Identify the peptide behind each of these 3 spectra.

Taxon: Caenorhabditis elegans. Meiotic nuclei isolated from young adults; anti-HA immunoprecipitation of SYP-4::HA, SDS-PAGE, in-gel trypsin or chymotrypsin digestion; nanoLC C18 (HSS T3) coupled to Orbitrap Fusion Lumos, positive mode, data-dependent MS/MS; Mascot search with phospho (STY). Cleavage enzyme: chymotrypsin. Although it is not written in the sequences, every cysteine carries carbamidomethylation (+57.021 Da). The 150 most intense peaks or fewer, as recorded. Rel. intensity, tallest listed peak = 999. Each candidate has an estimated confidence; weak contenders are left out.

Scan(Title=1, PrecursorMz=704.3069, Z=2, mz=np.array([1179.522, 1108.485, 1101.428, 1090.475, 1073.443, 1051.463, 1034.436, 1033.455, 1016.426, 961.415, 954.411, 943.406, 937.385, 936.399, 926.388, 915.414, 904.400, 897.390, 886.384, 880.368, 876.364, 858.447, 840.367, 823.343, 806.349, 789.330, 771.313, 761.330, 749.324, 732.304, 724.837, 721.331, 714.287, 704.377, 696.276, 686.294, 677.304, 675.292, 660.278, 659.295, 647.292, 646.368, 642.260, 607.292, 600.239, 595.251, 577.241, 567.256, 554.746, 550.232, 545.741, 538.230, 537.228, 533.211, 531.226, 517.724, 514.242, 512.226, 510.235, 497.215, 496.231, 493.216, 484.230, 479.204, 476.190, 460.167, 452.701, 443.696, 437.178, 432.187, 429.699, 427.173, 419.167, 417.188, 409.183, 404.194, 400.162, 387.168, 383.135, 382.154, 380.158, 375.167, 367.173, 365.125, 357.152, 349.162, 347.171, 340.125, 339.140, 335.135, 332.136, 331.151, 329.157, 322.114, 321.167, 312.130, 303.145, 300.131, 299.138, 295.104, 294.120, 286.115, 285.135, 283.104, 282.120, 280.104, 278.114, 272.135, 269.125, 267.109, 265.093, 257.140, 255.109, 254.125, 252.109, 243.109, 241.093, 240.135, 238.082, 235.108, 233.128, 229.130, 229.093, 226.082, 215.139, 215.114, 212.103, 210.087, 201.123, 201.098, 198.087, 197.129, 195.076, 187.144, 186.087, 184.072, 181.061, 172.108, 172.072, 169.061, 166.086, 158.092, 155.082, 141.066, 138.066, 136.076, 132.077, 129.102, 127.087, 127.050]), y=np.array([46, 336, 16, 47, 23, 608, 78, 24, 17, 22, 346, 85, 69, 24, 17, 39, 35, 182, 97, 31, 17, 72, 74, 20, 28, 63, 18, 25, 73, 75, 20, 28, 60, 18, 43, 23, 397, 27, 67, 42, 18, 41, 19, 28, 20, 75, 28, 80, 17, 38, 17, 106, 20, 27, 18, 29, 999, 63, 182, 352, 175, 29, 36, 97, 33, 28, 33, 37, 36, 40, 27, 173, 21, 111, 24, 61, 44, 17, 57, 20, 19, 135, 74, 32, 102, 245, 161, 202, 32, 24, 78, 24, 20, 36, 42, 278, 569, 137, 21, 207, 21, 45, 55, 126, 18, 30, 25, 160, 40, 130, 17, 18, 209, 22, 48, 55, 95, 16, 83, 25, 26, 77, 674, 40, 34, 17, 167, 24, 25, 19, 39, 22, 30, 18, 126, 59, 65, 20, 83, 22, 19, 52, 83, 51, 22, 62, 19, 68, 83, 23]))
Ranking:
  GGNAGPGGYYPNHF, probability 99%
Modified residues: none | Calculated monoisotopic mass: 1406.6004 Da | Precursor error: -0.8 ppm
What each peak is: 514.242 is y4 | 229.093 is b3 | 1051.463 is y9 | 303.145 is y2 | 677.304 is y5 | 497.215 is y4-NH3 | 954.411 is y8 | 1108.485 is y10 | 349.162 is int PNH | 340.125 is b5-NH3 | 897.390 is y7 | 496.231 is y4-H2O | 212.103 is int PN | 272.135 is a4 | 300.131 is b4 | 375.167 is int YPN | 283.104 is b4-NH3 | 186.087 is int NA | 417.188 is y3 | 538.230 is int YYPN | 357.152 is b5 | 155.082 is int GP | 127.087 is int GP-CO | 172.072 is int GN | 1034.436 is y9-NH3 | 840.367 is y6 | 937.385 is y8-NH3 | 660.278 is y5-NH3 | 512.226 is int YPNH | 136.076 is imm Y | 714.287 is b9-NH3 | 243.109 is int GNA | 285.135 is y2-H2O | 158.092 is int NA-CO | 252.109 is int NH | 1179.522 is y11 | 400.162 is y3-NH3 | 269.125 is int GPGG | 550.232 is b8-H2O | 437.178 is b6-NH3 | 339.140 is b5-H2O | 880.368 is y7-NH3 | 493.216 is b7-H2O | 517.724 is y9-NH3²⁺ | 278.114 is int GGY | 823.343 is y6-NH3 | 329.157 is a5 | 201.098 is a3 | 166.086 is y1 | 282.120 is b4-H2O | 647.292 is y12²⁺ | 554.746 is y10²⁺ | 876.364 is b10-H2O

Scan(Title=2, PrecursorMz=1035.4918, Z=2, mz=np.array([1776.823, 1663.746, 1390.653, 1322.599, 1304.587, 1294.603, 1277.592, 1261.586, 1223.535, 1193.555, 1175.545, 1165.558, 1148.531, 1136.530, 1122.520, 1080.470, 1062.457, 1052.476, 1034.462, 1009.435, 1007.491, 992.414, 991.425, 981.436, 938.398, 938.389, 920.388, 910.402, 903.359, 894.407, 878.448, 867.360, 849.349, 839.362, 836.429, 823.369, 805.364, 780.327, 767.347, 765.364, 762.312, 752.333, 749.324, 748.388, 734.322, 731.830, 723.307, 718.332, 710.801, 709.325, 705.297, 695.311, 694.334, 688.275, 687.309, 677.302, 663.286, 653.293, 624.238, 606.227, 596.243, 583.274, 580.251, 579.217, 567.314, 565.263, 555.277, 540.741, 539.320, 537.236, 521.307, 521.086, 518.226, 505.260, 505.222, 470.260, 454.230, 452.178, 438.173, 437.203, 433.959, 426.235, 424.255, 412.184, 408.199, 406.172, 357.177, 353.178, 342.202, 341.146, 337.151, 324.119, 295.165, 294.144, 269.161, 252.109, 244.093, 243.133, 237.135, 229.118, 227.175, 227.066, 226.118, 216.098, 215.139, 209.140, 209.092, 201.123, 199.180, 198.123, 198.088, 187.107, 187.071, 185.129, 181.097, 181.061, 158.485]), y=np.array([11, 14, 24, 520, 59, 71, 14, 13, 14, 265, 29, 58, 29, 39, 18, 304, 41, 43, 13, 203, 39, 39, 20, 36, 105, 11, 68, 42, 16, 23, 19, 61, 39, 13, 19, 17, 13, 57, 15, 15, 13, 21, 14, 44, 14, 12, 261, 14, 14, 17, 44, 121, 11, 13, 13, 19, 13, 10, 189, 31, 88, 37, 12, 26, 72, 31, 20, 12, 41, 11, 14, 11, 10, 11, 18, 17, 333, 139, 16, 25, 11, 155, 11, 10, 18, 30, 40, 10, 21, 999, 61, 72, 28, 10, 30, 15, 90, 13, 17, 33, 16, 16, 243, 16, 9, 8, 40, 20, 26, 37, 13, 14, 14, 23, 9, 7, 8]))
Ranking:
  GEEGNHVGSAAALEPQDLIY, probability 98%
Modified residues: none | Calculated monoisotopic mass: 2068.9702 Da | Precursor error: -0.5 ppm
What each peak is: 341.146 is int PQD | 1322.599 is b14 | 454.230 is int PQDL | 1080.470 is b12 | 1193.555 is b13 | 723.307 is b7 | 1009.435 is b11 | 624.238 is b6 | 695.311 is a7 | 938.398 is b10 | 596.243 is a6 | 567.314 is int PQDLI | 1294.603 is a14 | 920.388 is b10-H2O | 867.360 is b9 | 1304.587 is b14-H2O | 1165.558 is a13 | 780.327 is b8 | 748.388 is y6 | 705.297 is b7-H2O | 1052.476 is a12 | 910.402 is a10 | 1062.457 is b12-H2O | 357.177 is int QDL | 849.349 is b9-H2O | 992.414 is b11-NH3 | 981.436 is a11 | 606.227 is b6-H2O | 1175.545 is b13-H2O | 295.165 is y2 | 342.202 is int DLI | 752.333 is a8 | 991.425 is b11-H2O | 505.222 is b11²⁺ | 408.199 is int GNHV | 470.260 is int QDLI | 216.098 is int GSA | 438.173 is int EGNH | 187.071 is b2 | 762.312 is b8-H2O | 198.088 is int GSA-H2O | 839.362 is a9 | 540.741 is b12²⁺ | 653.293 is b14-NH3²⁺

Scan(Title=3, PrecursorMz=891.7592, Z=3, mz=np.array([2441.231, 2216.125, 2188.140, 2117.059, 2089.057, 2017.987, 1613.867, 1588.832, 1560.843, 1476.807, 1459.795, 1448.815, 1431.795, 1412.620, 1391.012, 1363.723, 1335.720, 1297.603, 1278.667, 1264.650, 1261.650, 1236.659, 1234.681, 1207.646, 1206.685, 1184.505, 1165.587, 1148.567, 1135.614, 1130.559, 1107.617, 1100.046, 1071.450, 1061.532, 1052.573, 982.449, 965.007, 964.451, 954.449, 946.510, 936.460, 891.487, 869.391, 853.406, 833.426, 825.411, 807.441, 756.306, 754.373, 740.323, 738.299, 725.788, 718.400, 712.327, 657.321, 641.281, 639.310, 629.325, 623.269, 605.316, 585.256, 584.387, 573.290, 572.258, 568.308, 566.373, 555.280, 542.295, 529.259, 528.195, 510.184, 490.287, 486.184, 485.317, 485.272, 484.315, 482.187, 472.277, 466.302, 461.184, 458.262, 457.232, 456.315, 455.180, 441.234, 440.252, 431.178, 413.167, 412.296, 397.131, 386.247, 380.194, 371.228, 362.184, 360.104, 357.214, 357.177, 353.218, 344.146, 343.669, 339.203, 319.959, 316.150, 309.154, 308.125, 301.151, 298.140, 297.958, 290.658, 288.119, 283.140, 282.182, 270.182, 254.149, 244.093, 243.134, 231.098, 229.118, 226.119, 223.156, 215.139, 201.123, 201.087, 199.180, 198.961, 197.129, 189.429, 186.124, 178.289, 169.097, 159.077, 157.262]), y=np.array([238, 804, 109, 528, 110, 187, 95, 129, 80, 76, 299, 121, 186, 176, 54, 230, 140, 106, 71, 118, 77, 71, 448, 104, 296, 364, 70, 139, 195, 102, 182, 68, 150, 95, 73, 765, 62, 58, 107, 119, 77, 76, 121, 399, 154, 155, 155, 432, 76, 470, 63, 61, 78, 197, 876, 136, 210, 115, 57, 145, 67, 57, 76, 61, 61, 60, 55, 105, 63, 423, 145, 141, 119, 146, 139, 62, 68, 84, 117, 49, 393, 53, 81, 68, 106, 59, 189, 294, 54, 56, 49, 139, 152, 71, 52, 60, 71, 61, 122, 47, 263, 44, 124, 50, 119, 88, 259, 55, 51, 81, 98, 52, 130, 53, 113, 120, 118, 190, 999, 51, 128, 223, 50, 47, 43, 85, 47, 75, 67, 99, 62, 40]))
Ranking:
  DGKDGALPAEDDIDLSDIDLDKTEL, probability 99%
Modified residues: none | Calculated monoisotopic mass: 2672.2552 Da | Precursor error: +0.2 ppm
What each peak is: 657.321 is b7 | 528.195 is int PAEDD | 458.262 is int LDKT | 1184.505 is b12 | 413.167 is int PAED | 339.203 is int GALP | 298.140 is int PAE | 639.310 is b7-H2O | 431.178 is int DLSD | 1412.620 is b14 | 825.411 is b9 | 833.426 is y7 | 605.316 is y5 | 490.287 is y4 | 1148.567 is y10 | 641.281 is int PAEDDI | 316.150 is int DLS | 344.146 is int DDI | 243.134 is y2-H2O | 946.510 is y8 | 629.325 is a7 | 244.093 is int DGA | 954.449 is b10 | 1297.603 is b13 | 1130.559 is y10-H2O | 283.140 is b3-H2O | 1061.532 is y9 | 301.151 is b3 | 472.277 is y4-H2O | 718.400 is y6 | 1261.650 is y11 | 754.373 is b8 | 357.177 is int DGAL | 353.218 is int ALPA | 357.214 is int LDK | 457.232 is int DIDL | 360.104 is int EDD | 282.182 is int ALP